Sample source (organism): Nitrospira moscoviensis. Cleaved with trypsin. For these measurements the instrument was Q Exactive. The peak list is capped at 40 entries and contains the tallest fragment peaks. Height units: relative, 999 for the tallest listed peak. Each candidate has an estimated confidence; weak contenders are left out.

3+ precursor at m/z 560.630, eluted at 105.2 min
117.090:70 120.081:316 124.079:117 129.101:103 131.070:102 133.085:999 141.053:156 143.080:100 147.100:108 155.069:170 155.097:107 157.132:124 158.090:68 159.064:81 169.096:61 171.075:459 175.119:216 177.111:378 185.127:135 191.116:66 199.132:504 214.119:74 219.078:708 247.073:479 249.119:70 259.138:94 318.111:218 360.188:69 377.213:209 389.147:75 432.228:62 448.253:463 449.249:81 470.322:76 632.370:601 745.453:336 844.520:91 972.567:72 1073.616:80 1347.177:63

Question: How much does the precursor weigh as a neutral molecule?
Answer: 1678.868 Da, from (m/z − 1.00728) × 3.

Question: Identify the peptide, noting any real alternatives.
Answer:
1. DMAAAFTGAVLALATTR	0.99

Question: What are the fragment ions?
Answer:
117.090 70 unassigned
120.081 316 immonium F
124.079 117 unassigned
129.101 103 unassigned
131.070 102 unassigned
133.085 999 unassigned
141.053 156 unassigned
143.080 100 int AA
147.100 108 unassigned
155.069 170 unassigned
155.097 107 unassigned
157.132 124 int LA-CO
158.090 68 y1-NH3
159.064 81 unassigned
169.096 61 unassigned
171.075 459 unassigned
175.119 216 y1
177.111 378 unassigned
185.127 135 int LA
191.116 66 unassigned
199.132 504 unassigned
214.119 74 int AAA
219.078 708 a2
247.073 479 b2
249.119 70 unassigned
259.138 94 y2-NH3
318.111 218 b3
360.188 69 y3-NH3
377.213 209 y3
389.147 75 b4
432.228 62 unassigned
448.253 463 y4
449.249 81 unassigned
470.322 76 unassigned
632.370 601 y6
745.453 336 y7
844.520 91 y8
972.567 72 y10
1073.616 80 y11
1347.177 63 unassigned

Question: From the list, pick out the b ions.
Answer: b2, b3 and b4.

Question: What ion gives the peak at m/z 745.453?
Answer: m/z 745.453: y7, the last 7 residues (LALATTR), charge 1+.